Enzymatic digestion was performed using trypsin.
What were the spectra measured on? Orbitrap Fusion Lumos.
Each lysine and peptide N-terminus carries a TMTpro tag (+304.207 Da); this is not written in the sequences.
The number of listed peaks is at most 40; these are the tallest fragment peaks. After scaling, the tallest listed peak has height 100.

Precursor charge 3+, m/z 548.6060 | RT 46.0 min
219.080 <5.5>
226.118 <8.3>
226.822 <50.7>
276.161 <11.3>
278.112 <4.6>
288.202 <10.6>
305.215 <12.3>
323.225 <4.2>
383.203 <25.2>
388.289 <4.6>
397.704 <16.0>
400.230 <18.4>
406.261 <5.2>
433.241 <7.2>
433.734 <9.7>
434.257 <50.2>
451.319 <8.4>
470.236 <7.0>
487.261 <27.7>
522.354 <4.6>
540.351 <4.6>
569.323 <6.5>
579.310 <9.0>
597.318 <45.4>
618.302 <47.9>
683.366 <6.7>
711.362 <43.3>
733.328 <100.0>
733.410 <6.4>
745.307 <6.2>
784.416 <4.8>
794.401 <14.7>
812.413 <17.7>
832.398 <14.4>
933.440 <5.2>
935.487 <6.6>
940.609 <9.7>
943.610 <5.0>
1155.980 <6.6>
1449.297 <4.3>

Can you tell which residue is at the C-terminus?
Arginine, symbol R.

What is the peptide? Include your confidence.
{"EYNTVDMSPQR": 0.99}

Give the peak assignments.
219.080 (internal MS), 226.118 (internal PQ), 278.112 (internal YN), 305.215 (intact tag), 383.203 (y3-NH3), 400.230 (y3), 406.261 (a1), 434.257 (b1), 470.236 (y4-NH3), 487.261 (y4), 569.323 (a2), 579.310 (b2-H2O), 597.318 (b2), 618.302 (y5), 683.366 (a3), 711.362 (b3), 733.328 (y6), 784.416 (a4), 794.401 (b4-H2O), 812.413 (b4), 832.398 (y7), 933.440 (y8)